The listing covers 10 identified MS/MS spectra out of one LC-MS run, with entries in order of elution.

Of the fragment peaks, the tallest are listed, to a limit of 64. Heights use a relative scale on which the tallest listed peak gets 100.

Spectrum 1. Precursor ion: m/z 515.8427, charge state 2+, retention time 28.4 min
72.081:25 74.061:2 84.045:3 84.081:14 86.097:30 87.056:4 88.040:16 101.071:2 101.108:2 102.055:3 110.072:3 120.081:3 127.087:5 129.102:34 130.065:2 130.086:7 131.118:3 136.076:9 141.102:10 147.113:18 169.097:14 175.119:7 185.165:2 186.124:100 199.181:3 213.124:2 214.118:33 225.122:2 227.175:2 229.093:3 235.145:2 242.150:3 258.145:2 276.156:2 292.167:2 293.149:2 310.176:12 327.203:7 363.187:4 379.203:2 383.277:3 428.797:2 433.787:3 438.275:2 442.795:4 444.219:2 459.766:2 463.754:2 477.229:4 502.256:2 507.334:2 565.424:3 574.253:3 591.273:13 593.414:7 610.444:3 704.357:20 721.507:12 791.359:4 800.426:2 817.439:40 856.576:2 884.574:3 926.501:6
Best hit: RLIPIKYK
Confidence: 0.98
Lower-ranked matches: none
Calculated mass: 1029.6699 Da
Explained intensity: 31%
Order not fixed by the main ion series: R1-I3, P4-I5
Labelled peaks:
72.081 25 ?
74.061 2 ?
84.045 3 ?
84.081 14 imm K-NH3
86.097 30 imm L/I
87.056 4 ?
88.040 16 ?
101.071 2 ?
101.108 2 imm K
102.055 3 ?
110.072 3 ?
120.081 3 ?
127.087 5 ?
129.102 34 y1-H2O
130.065 2 ?
130.086 7 y1-NH3
131.118 3 ?
136.076 9 imm Y
141.102 10 ?
147.113 18 y1
169.097 14 ?
175.119 7 ?
185.165 2 ?
186.124 100 ?
199.181 3 ?
213.124 2 ?
214.118 33 ?
225.122 2 ?
227.175 2 ?
229.093 3 ?
235.145 2 ?
242.150 3 ?
258.145 2 ?
276.156 2 ?
292.167 2 y2-H2O
293.149 2 y2-NH3
310.176 12 y2
327.203 7 ?
363.187 4 ?
379.203 2 ?
383.277 3 b3
428.797 2 ?
433.787 3 b7-H2O^2+
438.275 2 y3
442.795 4 b7^2+
444.219 2 ?
459.766 2 ?
463.754 2 ?
477.229 4 ?
502.256 2 ?
507.334 2 parent-NH3^2+
565.424 3 ?
574.253 3 ?
591.273 13 ?
593.414 7 b5
610.444 3 ?
704.357 20 ?
721.507 12 b6
791.359 4 ?
800.426 2 ?
817.439 40 ?
856.576 2 a7
884.574 3 b7
926.501 6 ?
Likely co-fragmented peptide: NVLLNNSEK (2+), giving 214.118: b2 | 276.156: y2 | 327.203: b3 | 363.187: y3 | 477.229: y4 | 591.273: y5 | 704.357: y6 | 817.439: y7

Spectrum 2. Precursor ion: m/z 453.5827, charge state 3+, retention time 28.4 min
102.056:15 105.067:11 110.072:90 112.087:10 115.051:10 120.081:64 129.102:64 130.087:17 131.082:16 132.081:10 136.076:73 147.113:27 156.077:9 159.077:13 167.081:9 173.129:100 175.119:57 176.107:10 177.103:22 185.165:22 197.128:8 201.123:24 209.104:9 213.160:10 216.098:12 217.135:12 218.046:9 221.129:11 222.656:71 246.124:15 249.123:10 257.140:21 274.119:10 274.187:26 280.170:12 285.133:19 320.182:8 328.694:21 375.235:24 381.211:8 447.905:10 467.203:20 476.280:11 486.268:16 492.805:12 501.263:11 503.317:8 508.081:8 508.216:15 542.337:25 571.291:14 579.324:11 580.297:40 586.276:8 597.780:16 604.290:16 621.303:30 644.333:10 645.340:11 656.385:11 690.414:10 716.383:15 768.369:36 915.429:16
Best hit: RCGVTSVPDIRR
Confidence: 0.90
Lower-ranked matches: none
Calculated mass: 1357.7249 Da
Explained intensity: 17%
Order not fixed by the main ion series: R1-S6, I10-R11
Labelled peaks:
102.056 15 ?
105.067 11 ?
110.072 90 ?
112.087 10 imm R-NH3
115.051 10 ?
120.081 64 ?
129.102 64 ?
130.087 17 ?
131.082 16 ?
132.081 10 ?
136.076 73 ?
147.113 27 ?
156.077 9 ?
159.077 13 ?
167.081 9 ?
173.129 100 ?
175.119 57 y1
176.107 10 ?
177.103 22 ?
185.165 22 ?
197.128 8 ?
201.123 24 ?
209.104 9 ?
213.160 10 ?
216.098 12 ?
217.135 12 ?
218.046 9 ?
221.129 11 ?
222.656 71 y3^2+
246.124 15 ?
249.123 10 ?
257.140 21 ?
274.119 10 ?
274.187 26 ?
280.170 12 y4^2+
285.133 19 ?
320.182 8 y5-NH3^2+
328.694 21 y5^2+
375.235 24 ?
381.211 8 ?
447.905 10 parent-NH3^3+
467.203 20 ?
476.280 11 ?
486.268 16 ?
492.805 12 ?
501.263 11 ?
503.317 8 ?
508.081 8 ?
508.216 15 ?
542.337 25 ?
571.291 14 ?
579.324 11 ?
580.297 40 ?
586.276 8 b6-H2O
597.780 16 ?
604.290 16 b6
621.303 30 ?
644.333 10 ?
645.340 11 ?
656.385 11 y5
690.414 10 ?
716.383 15 ?
768.369 36 ?
915.429 16 b9

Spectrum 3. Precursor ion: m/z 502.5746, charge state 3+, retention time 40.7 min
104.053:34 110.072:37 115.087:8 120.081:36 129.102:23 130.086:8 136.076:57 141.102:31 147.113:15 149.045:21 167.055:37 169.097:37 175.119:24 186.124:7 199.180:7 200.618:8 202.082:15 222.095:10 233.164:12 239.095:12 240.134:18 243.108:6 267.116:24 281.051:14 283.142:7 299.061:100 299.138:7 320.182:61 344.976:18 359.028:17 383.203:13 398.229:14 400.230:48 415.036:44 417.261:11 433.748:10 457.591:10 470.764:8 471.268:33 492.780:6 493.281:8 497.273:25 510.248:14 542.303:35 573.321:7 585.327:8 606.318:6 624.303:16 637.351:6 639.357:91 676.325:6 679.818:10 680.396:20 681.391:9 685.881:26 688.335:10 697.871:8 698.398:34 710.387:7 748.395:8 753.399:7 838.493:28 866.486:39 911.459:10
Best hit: MYSNVYYHITSK
Confidence: 0.90
Lower-ranked matches: none
Calculated mass: 1504.7021 Da
Explained intensity: 17%
Order not fixed by the main ion series: M1-Y2, S3-V5, H8-S11
Labelled peaks:
104.053 34 imm M
110.072 37 imm H
115.087 8 ?
120.081 36 ?
129.102 23 y1-H2O
130.086 8 y1-NH3
136.076 57 imm Y
141.102 31 ?
147.113 15 y1
149.045 21 ?
167.055 37 ?
169.097 37 ?
175.119 24 ?
186.124 7 ?
199.180 7 ?
200.618 8 ?
202.082 15 ?
222.095 10 ?
233.164 12 ?
239.095 12 ?
240.134 18 ?
243.108 6 ?
267.116 24 a2
281.051 14 ?
283.142 7 ?
299.061 100 ?
299.138 7 ?
320.182 61 ?
344.976 18 ?
359.028 17 ?
383.203 13 ?
398.229 14 ?
400.230 48 ?
415.036 44 ?
417.261 11 ?
433.748 10 ?
457.591 10 ?
470.764 8 ?
471.268 33 ?
492.780 6 ?
493.281 8 ?
497.273 25 ?
510.248 14 ?
542.303 35 ?
573.321 7 ?
585.327 8 y5
606.318 6 y10^2+
624.303 16 ?
637.351 6 ?
639.357 91 ?
676.325 6 ?
679.818 10 ?
680.396 20 ?
681.391 9 ?
685.881 26 ?
688.335 10 ?
697.871 8 ?
698.398 34 ?
710.387 7 ?
748.395 8 y6
753.399 7 ?
838.493 28 ?
866.486 39 ?
911.459 10 y7

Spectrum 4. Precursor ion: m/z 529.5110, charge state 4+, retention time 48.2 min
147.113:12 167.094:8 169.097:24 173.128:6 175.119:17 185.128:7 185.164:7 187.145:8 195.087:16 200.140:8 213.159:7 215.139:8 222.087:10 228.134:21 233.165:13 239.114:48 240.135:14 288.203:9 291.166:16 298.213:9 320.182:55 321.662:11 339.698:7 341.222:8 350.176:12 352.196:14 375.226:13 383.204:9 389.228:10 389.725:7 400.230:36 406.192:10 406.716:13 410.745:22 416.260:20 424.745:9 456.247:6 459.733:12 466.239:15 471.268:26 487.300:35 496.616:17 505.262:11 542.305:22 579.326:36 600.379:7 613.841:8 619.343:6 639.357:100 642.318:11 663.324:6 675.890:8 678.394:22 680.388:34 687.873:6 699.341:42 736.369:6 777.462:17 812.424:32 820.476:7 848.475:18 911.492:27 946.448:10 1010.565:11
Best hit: QMHETLEMKEEEIAQLR
Confidence: 0.90
Lower-ranked matches: none
Calculated mass: 2114.0136 Da
Explained intensity: 8%
Order not fixed by the main ion series: Q1-E12
Labelled peaks:
147.113 12 ?
167.094 8 ?
169.097 24 ?
173.128 6 ?
175.119 17 y1
185.128 7 ?
185.164 7 ?
187.145 8 ?
195.087 16 ?
200.140 8 ?
213.159 7 ?
215.139 8 ?
222.087 10 ?
228.134 21 ?
233.165 13 ?
239.114 48 ?
240.135 14 ?
288.203 9 y2
291.166 16 ?
298.213 9 ?
320.182 55 ?
321.662 11 ?
339.698 7 ?
341.222 8 ?
350.176 12 ?
352.196 14 ?
375.226 13 ?
383.204 9 ?
389.228 10 ?
389.725 7 ?
400.230 36 ?
406.192 10 ?
406.716 13 ?
410.745 22 ?
416.260 20 y3
424.745 9 ?
456.247 6 ?
459.733 12 ?
466.239 15 ?
471.268 26 ?
487.300 35 y4
496.616 17 ?
505.262 11 ?
542.305 22 ?
579.326 36 ?
600.379 7 y5
613.841 8 ?
619.343 6 ?
639.357 100 ?
642.318 11 ?
663.324 6 ?
675.890 8 ?
678.394 22 ?
680.388 34 ?
687.873 6 ?
699.341 42 ?
736.369 6 ?
777.462 17 ?
812.424 32 ?
820.476 7 ?
848.475 18 ?
911.492 27 ?
946.448 10 ?
1010.565 11 ?

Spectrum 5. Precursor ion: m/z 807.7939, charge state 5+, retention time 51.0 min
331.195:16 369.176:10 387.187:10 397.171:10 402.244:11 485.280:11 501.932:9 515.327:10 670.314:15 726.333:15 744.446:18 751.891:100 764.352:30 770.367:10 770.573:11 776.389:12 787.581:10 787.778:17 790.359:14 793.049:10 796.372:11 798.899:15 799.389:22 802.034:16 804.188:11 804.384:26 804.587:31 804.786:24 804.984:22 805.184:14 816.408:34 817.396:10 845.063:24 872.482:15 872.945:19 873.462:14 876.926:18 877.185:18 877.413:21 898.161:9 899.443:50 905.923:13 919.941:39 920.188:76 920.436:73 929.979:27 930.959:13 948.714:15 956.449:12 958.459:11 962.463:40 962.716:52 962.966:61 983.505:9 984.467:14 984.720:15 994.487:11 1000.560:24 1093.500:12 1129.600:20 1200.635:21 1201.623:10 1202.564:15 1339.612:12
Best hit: TSGIGDSRPPSFHPNVSSSHENLEPETETESVVSLRR
Confidence: 0.90
Lower-ranked matches: none
Calculated mass: 4033.9366 Da
Explained intensity: 44%
Order not fixed by the main ion series: S2-F12, P14-H20, T27-R37
Labelled peaks:
331.195 16 ?
369.176 10 ?
387.187 10 ?
397.171 10 ?
402.244 11 ?
485.280 11 ?
501.932 9 ?
515.327 10 ?
670.314 15 b13^2+
726.333 15 b21^3+
744.446 18 ?
751.891 100 y13^2+
764.352 30 b22^3+
770.367 10 ?
770.573 11 ?
776.389 12 ?
787.581 10 y36^5+
787.778 17 y36^5+ M+1
790.359 14 ?
793.049 10 ?
796.372 11 ?
798.899 15 ?
799.389 22 ?
802.034 16 b23^3+
804.188 11 parent-H2O^5+
804.384 26 parent-NH3^5+
804.587 31 parent-NH3^5+ M+1
804.786 24 parent-NH3^5+ M+2
804.984 22 parent-NH3^5+ M+3
805.184 14 ?
816.408 34 y14^2+
817.396 10 ?
845.063 24 b24^3+
872.482 15 ?
872.945 19 y15^2+
873.462 14 ?
876.926 18 ?
877.185 18 ?
877.413 21 b25^3+
898.161 9 ?
899.443 50 y24^3+
905.923 13 ?
919.941 39 ?
920.188 76 ?
920.436 73 b26^3+
929.979 27 y16^2+
930.959 13 ?
948.714 15 ?
956.449 12 ?
958.459 11 ?
962.463 40 ?
962.716 52 ?
962.966 61 ?
983.505 9 ?
984.467 14 ?
984.720 15 ?
994.487 11 y17^2+
1000.560 24 ?
1093.500 12 ?
1129.600 20 ?
1200.635 21 ?
1201.623 10 ?
1202.564 15 b12
1339.612 12 b13

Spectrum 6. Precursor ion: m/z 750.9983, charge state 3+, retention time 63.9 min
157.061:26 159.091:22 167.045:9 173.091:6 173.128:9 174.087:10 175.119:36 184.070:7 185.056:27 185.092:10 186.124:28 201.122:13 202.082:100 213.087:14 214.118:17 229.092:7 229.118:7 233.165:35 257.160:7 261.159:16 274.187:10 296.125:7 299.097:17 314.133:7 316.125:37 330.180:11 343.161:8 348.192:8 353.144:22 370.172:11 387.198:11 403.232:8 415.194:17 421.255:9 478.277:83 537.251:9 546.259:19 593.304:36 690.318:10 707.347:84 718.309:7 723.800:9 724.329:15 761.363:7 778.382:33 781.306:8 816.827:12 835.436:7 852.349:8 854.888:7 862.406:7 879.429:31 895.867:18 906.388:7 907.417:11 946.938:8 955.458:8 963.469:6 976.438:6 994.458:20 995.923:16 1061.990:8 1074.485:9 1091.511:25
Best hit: FLSLSAADGSDGSHDSWDVER
Confidence: 0.99
Lower-ranked matches: none
Calculated mass: 2249.9825 Da
Explained intensity: 19%
Order not fixed by the main ion series: F1-L2, G9-H14, D15-D18, V19-E20
Labelled peaks:
157.061 26 ?
159.091 22 imm W
167.045 9 ?
173.091 6 ?
173.128 9 ?
174.087 10 ?
175.119 36 y1
184.070 7 ?
185.056 27 ?
185.092 10 ?
186.124 28 ?
201.122 13 ?
202.082 100 ?
213.087 14 ?
214.118 17 ?
229.092 7 ?
229.118 7 ?
233.165 35 a2
257.160 7 ?
261.159 16 b2
274.187 10 ?
296.125 7 ?
299.097 17 ?
314.133 7 ?
316.125 37 ?
330.180 11 b3-H2O
343.161 8 ?
348.192 8 b3
353.144 22 ?
370.172 11 ?
387.198 11 ?
403.232 8 y3
415.194 17 ?
421.255 9 ?
478.277 83 ?
537.251 9 ?
546.259 19 ?
593.304 36 ?
690.318 10 ?
707.347 84 ?
718.309 7 ?
723.800 9 y13^2+
724.329 15 ?
761.363 7 ?
778.382 33 ?
781.306 8 y14^2+
816.827 12 y15^2+
835.436 7 ?
852.349 8 y16^2+
854.888 7 ?
862.406 7 ?
879.429 31 ?
895.867 18 y17^2+
906.388 7 y7
907.417 11 ?
946.938 8 ?
955.458 8 ?
963.469 6 ?
976.438 6 ?
994.458 20 ?
995.923 16 y19^2+
1061.990 8 ?
1074.485 9 ?
1091.511 25 ?
Likely co-fragmented peptide: SNNVEMDWVLKHTGPNSPDTANDGFVR (4+), giving 202.082: b2 | 274.187: y2 | 316.125: b3 | 415.194: b4 | 421.255: y3 | 478.277: y4 | 593.304: y5 | 707.347: y6 | 778.382: y7 | 879.429: y8 | 994.458: y9 | 1091.511: y10

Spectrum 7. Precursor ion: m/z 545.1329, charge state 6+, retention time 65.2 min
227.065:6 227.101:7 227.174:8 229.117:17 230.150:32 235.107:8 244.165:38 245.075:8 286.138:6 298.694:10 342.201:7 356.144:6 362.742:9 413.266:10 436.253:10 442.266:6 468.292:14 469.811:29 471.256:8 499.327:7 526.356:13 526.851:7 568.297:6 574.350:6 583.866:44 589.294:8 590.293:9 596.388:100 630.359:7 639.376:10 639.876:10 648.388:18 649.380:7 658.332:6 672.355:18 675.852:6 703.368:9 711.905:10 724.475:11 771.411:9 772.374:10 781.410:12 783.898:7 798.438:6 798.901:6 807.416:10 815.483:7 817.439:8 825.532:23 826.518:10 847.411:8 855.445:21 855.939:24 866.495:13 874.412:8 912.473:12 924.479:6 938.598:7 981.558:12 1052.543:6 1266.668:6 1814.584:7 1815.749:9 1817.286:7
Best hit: IGILHENFQTLKAEDNFEDIITKPPVRK
Confidence: 0.90
Lower-ranked matches: none
Calculated mass: 3264.7507 Da
Explained intensity: 59%
Order not fixed by the main ion series: I1-F8, T10-L11, K12-D15, P25-K28
Labelled peaks:
227.065 6 internal-ED-H2O
227.101 7 ?
227.174 8 internal-IL
229.117 17 internal-DI
230.150 32 internal-TK
235.107 8 ?
244.165 38 ?
245.075 8 internal-ED
286.138 6 ?
298.694 10 y5^2+
342.201 7 internal-DII
356.144 6 ?
362.742 9 y6^2+
413.266 10 y7^2+
436.253 10 ?
442.266 6 internal-LKAE
468.292 14 ?
469.811 29 y8^2+
471.256 8 ?
499.327 7 y4
526.356 13 y9^2+
526.851 7 ?
568.297 6 b10-H2O^2+
574.350 6 ?
583.866 44 y10^2+
589.294 8 ?
590.293 9 ?
596.388 100 y5
630.359 7 ?
639.376 10 y11-H2O^2+
639.876 10 y11-NH3^2+
648.388 18 y11^2+
649.380 7 ?
658.332 6 ?
672.355 18 ?
675.852 6 ?
703.368 9 ?
711.905 10 ?
724.475 11 y6
771.411 9 ?
772.374 10 ?
781.410 12 y20^3+
783.898 7 ?
798.438 6 ?
798.901 6 ?
807.416 10 ?
815.483 7 ?
817.439 8 ?
825.532 23 y7
826.518 10 ?
847.411 8 ?
855.445 21 b15^2+
855.939 24 b15^2+ M+1
866.495 13 ?
874.412 8 ?
912.473 12 b16^2+
924.479 6 b8
938.598 7 y8
981.558 12 ?
1052.543 6 b9
1266.668 6 b11
1814.584 7 ?
1815.749 9 ?
1817.286 7 ?

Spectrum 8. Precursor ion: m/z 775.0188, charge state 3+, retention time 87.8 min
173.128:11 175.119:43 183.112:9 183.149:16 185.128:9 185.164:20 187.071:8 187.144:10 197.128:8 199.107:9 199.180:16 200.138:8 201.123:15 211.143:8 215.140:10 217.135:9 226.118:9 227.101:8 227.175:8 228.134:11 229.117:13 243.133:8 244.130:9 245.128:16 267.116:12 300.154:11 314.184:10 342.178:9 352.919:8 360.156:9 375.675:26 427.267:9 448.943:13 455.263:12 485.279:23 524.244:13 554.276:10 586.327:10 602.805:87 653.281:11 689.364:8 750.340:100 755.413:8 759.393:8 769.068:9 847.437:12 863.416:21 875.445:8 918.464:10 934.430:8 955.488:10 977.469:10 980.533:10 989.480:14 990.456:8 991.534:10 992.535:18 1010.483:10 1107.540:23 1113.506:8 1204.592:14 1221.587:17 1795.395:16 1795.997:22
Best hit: LDMVEDTEGEPPFLPESFDR
Confidence: 0.99
Lower-ranked matches: none
Calculated mass: 2322.0362 Da
Explained intensity: 52%
Order not fixed by the main ion series: L1-D2, V4-E10, S17-D19
Labelled peaks:
173.128 11 ?
175.119 43 y1
183.112 9 ?
183.149 16 internal-LP-CO
185.128 9 ?
185.164 20 ?
187.071 8 internal-EG
187.144 10 ?
197.128 8 ?
199.107 9 internal-EP-CO
199.180 16 ?
200.138 8 ?
201.123 15 a2
211.143 8 internal-LP
215.140 10 ?
217.135 9 internal-PF-CO
226.118 9 ?
227.101 8 internal-EP
227.175 8 ?
228.134 11 ?
229.117 13 b2
243.133 8 ?
244.130 9 ?
245.128 16 internal-PF
267.116 12 ?
300.154 11 ?
314.184 10 ?
342.178 9 internal-PPF
352.919 8 ?
360.156 9 b3
375.675 26 y6^2+
427.267 9 ?
448.943 13 ?
455.263 12 internal-PPFL
485.279 23 ?
524.244 13 y4
554.276 10 y9^2+
586.327 10 ?
602.805 87 y10^2+
653.281 11 y5
689.364 8 ?
750.340 100 y6
755.413 8 ?
759.393 8 ?
769.068 9 ?
847.437 12 ?
863.416 21 y7
875.445 8 ?
918.464 10 ?
934.430 8 ?
955.488 10 ?
977.469 10 ?
980.533 10 ?
989.480 14 ?
990.456 8 ?
991.534 10 ?
992.535 18 ?
1010.483 10 y8
1107.540 23 y9
1113.506 8 ?
1204.592 14 y10
1221.587 17 ?
1795.395 16 ?
1795.997 22 ?

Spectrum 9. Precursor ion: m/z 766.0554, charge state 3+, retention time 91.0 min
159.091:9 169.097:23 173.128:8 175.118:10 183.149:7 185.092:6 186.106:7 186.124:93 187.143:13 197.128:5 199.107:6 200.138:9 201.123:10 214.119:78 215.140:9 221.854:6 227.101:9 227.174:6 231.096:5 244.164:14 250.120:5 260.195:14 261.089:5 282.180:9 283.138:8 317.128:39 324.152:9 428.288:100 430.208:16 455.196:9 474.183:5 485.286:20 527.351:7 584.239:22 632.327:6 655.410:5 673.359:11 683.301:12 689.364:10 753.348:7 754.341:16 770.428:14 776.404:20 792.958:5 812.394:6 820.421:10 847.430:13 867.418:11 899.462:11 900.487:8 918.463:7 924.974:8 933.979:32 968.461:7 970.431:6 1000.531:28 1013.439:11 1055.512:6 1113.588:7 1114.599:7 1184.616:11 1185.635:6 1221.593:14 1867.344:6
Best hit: NVCLPPEMEVALTEDQVPALK
Confidence: 0.99
Lower-ranked matches: none
Calculated mass: 2295.1491 Da
Explained intensity: 65%
Order not fixed by the main ion series: N1-V2, P5-E7, M8-E9, V10-A11, P18-A19, L20-K21
Labelled peaks:
159.091 9 ?
169.097 23 internal-PA
173.128 8 ?
175.118 10 ?
183.149 7 ?
185.092 6 ?
186.106 7 ?
186.124 93 a2
187.143 13 ?
197.128 5 internal-VP
199.107 6 internal-PE-CO
200.138 9 ?
201.123 10 ?
214.119 78 b2
215.140 9 ?
221.854 6 ?
227.101 9 internal-PE
227.174 6 ?
231.096 5 internal-TE
244.164 14 ?
250.120 5 ?
260.195 14 y2
261.089 5 internal-EM
282.180 9 internal-PAL
283.138 8 ?
317.128 39 b3
324.152 9 internal-PPE
428.288 100 y4
430.208 16 b4
455.196 9 internal-PPEM
474.183 5 internal-TEDQ
485.286 20 ?
527.351 7 y5
584.239 22 internal-PPEME
632.327 6 ?
655.410 5 y6
673.359 11 ?
683.301 12 internal-PPEMEV
689.364 10 ?
753.348 7 b7
754.341 16 ?
770.428 14 y7
776.404 20 ?
792.958 5 ?
812.394 6 ?
820.421 10 ?
847.430 13 ?
867.418 11 ?
899.462 11 y8
900.487 8 ?
918.463 7 ?
924.974 8 y17-H2O^2+
933.979 32 y17^2+
968.461 7 ?
970.431 6 ?
1000.531 28 y9
1013.439 11 b9
1055.512 6 ?
1113.588 7 y10
1114.599 7 y10 M+1
1184.616 11 ?
1185.635 6 ?
1221.593 14 ?
1867.344 6 ?

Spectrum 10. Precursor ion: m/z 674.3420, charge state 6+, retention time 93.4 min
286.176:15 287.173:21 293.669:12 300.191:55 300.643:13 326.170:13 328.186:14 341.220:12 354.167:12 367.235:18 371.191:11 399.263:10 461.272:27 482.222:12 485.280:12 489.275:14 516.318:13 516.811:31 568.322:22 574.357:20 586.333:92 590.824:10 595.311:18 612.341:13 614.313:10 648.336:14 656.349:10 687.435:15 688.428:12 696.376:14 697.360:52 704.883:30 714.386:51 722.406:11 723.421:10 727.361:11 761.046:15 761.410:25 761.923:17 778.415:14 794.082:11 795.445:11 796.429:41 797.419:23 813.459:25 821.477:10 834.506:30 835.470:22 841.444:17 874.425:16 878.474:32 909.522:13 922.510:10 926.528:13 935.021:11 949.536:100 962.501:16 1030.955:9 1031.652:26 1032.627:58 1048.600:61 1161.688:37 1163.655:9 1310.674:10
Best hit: VGHFASQFLGYQQHDSQELLSFLLDGLHEDLNRVK
Confidence: 0.90
Lower-ranked matches: none
Calculated mass: 4040.0181 Da
Explained intensity: 12%
Order not fixed by the main ion series: V1-Q7, L9-L19, S21-F22, G26-L31, N32-K35
Labelled peaks:
286.176 15 ?
287.173 21 ?
293.669 12 ?
300.191 55 ?
300.643 13 ?
326.170 13 ?
328.186 14 ?
341.220 12 ?
354.167 12 ?
367.235 18 ?
371.191 11 ?
399.263 10 ?
461.272 27 ?
482.222 12 ?
485.280 12 ?
489.275 14 ?
516.318 13 y4
516.811 31 ?
568.322 22 ?
574.357 20 ?
586.333 92 ?
590.824 10 y10^2+
595.311 18 ?
612.341 13 ?
614.313 10 ?
648.336 14 y11^2+
656.349 10 ?
687.435 15 ?
688.428 12 ?
696.376 14 y12-NH3^2+
697.360 52 ?
704.883 30 y12^2+
714.386 51 ?
722.406 11 ?
723.421 10 ?
727.361 11 b7
761.046 15 ?
761.410 25 y13^2+
761.923 17 ?
778.415 14 ?
794.082 11 ?
795.445 11 ?
796.429 41 ?
797.419 23 ?
813.459 25 ?
821.477 10 ?
834.506 30 ?
835.470 22 ?
841.444 17 ?
874.425 16 b8
878.474 32 y15^2+
909.522 13 ?
922.510 10 ?
926.528 13 ?
935.021 11 y16^2+
949.536 100 ?
962.501 16 ?
1030.955 9 ?
1031.652 26 ?
1032.627 58 ?
1048.600 61 ?
1161.688 37 ?
1163.655 9 ?
1310.674 10 ?
Likely co-fragmented peptide: SVLVDFLIGSGLK (2+), giving 300.191: b3 | 399.263: b4 | 461.272: y5 | 574.357: y6 | 834.506: y8 | 949.536: y9 | 1048.600: y10 | 1161.688: y11

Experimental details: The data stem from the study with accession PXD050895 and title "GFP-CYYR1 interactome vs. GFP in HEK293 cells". Sampled organism(s): Homo sapiens. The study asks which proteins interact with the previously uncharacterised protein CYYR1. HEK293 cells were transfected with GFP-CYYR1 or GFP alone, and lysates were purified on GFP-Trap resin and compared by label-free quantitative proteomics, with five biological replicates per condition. The sample: strain: HEK293; material: cell lysate; extract: GFP-Trap affinity pull-down. Digest: trypsin. Spectra from Q Exactive HF-X, fragmentation method HCD.